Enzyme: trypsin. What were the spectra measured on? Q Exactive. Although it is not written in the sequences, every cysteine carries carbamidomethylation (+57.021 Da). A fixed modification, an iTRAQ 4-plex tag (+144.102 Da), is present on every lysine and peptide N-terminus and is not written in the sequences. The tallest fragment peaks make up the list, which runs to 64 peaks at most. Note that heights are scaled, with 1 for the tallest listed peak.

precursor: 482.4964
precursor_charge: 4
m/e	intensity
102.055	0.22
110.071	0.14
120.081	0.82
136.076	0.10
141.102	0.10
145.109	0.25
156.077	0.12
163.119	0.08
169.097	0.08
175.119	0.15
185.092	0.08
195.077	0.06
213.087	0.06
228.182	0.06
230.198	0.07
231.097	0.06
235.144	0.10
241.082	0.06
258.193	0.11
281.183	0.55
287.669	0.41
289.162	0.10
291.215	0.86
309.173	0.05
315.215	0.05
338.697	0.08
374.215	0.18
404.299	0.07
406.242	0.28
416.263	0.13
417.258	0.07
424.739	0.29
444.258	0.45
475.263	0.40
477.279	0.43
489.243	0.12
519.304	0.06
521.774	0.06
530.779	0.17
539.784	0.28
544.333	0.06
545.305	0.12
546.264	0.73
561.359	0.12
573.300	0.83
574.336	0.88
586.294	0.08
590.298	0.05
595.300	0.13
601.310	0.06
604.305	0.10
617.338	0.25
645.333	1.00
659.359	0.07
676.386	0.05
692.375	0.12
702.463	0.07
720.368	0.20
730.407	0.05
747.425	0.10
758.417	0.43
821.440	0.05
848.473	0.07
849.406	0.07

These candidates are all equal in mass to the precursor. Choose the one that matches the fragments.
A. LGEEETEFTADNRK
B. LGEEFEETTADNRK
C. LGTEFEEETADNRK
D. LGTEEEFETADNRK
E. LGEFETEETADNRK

B. For the b and y ions, the match counts are 13 for A, 18 for B, 14 for C, 13 for D and 14 for E.

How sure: 0.99
Annotation:
102.055,Imm-E
120.081,Imm-F
145.109,tag ion
213.087,ET-H2O internal
230.198,a1
231.097,ET internal
258.193,b1
281.183,y3²⁺
291.215,y1
315.215,b2
338.697,y4²⁺
374.215,y5²⁺
416.263,a3
424.739,y6²⁺
444.258,b3
475.263,y7²⁺
530.779,y8-H2O²⁺
539.784,y8²⁺
544.333,y3-NH3
545.305,a4
561.359,y3
573.300,b4
595.300,y9-H2O²⁺
604.305,y9²⁺
659.359,y4-NH3
676.386,y4
692.375,a5
720.368,b5
747.425,y5
848.473,y6
849.406,b6